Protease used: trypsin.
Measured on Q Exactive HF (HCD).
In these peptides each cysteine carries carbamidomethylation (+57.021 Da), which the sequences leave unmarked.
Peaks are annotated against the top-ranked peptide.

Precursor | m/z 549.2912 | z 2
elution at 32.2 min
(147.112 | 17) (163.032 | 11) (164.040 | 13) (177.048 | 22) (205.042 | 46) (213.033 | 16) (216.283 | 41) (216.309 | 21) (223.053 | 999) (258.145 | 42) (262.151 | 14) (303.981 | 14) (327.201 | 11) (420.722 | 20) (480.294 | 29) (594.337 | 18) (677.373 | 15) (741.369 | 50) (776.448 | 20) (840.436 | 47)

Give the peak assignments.
y1	147.11
b3	258.15
y7++	420.72
y4	480.29
y5	594.34
y6-CH4SO	677.37
y6	741.37
y7	840.44

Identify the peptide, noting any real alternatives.
SGIVM(ox)NPHVK (99%)

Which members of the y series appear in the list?
y1, y4, y5, y6 and y7.

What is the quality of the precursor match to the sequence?
Computed m/z 549.2922, giving -1.9 ppm error.